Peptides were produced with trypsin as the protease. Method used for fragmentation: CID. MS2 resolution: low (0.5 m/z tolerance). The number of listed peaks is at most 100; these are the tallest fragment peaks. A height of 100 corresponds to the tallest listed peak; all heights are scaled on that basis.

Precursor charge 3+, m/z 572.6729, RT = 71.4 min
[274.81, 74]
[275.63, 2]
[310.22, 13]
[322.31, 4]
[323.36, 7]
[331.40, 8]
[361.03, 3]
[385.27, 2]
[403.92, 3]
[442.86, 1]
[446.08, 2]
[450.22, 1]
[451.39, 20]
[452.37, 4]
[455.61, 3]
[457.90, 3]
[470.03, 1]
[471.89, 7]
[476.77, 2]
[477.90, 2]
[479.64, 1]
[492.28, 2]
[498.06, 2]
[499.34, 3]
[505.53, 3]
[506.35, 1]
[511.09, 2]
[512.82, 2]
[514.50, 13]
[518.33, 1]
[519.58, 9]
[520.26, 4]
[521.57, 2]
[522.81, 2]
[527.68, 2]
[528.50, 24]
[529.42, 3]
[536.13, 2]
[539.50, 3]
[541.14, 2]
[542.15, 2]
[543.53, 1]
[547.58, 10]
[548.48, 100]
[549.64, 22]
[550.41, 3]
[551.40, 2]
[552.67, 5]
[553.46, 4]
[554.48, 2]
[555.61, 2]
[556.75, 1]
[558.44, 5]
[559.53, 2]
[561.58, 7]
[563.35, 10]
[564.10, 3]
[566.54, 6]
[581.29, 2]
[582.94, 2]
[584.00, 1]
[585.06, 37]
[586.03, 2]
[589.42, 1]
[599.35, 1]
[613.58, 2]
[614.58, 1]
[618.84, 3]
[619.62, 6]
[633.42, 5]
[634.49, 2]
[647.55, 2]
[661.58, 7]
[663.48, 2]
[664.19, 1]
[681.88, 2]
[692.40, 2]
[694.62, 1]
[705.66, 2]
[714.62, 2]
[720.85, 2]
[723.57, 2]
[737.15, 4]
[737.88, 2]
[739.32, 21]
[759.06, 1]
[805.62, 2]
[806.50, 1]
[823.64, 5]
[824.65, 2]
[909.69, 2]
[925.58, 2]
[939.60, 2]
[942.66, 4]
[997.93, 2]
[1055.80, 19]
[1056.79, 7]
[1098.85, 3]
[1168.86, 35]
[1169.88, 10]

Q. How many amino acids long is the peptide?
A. The peptide is 12 residues long.

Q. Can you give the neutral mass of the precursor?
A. With 1.00728 as the proton mass, (m/z − 1.00728) × 3 = 1714.997 Da.

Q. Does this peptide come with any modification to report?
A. Yes, it has a TMTpro tag on K12.

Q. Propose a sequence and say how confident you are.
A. NEFTITHVLIPK[TMTpro]
Certainty: 0.99

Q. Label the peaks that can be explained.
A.
y2²⁺ 274.81
y3²⁺ 331.40
y1 451.39
y1 iso1 452.37
b8²⁺ 471.89
b9-H2O²⁺ 519.58
b9²⁺ 528.50
y7-H2O²⁺ 547.58
y2 548.48
y2 iso1 549.64
b10²⁺ 585.06
b11²⁺ 633.42
y3 661.58
y10²⁺ 737.15
b8 942.66
b9 1055.80
b9 iso1 1056.79
b10 1168.86
b10 iso1 1169.88

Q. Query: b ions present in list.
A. b8, b9, b10 and b11.

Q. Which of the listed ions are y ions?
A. y1, y2, y3 and y10.